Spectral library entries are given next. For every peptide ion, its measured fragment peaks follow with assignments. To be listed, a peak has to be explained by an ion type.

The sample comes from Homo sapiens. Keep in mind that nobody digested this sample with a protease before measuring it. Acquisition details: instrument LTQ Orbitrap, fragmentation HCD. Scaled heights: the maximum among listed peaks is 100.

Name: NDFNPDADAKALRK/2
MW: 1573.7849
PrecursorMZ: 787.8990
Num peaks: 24
120.080 25 imm(F)
129.102 21 y1-18
202.081 8 a2
230.076 49 b2
262.117 7 internal FN
303.213 6 y2
349.149 4 a3
360.118 6 b3-17
377.144 38 b3
416.297 6 y3
487.334 13 y4
491.189 13 b4
542.806 26 y10(2+)
599.829 9 y11(2+)
673.358 10 y12(2+)
686.466 17 y6
779.384 23 precursor-17(2+)
801.491 11 y7
872.530 20 y8
987.552 8 y9
1066.597 5 y10-18
1084.606 100 y10
1181.627 7 y11-17
1198.646 23 y11
Conf.: 99%

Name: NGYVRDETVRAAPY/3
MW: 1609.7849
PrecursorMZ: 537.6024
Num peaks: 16
136.075 30 imm(Y)
144.076 13 a2
172.071 18 b2
279.133 76 y2
335.133 12 b3
589.299 18 y10(2+)
622.803 11 b11-17(2+)
631.317 11 b11(2+)
638.834 93 y11(2+)
657.828 11 b12-18(2+)
658.322 71 b12-17(2+)
666.834 74 b12(2+)
676.376 12 y6
720.365 60 y12(2+)
748.875 100 y13(2+)
777.422 12 y7
Conf.: 99%

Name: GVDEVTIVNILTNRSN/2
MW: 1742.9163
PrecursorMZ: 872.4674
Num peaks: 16
129.102 51 a2
157.096 16 b2
245.075 30 internal DE
272.123 32 b3
344.144 15 internal VDE
401.164 32 b4
591.280 36 y5
601.277 11 b6
704.364 54 y6
817.449 20 y7
931.492 52 y8
1013.531 30 y9-17
1030.558 92 y9
1143.637 26 y10
1244.690 100 y11
1343.757 12 y12
Conf.: 99%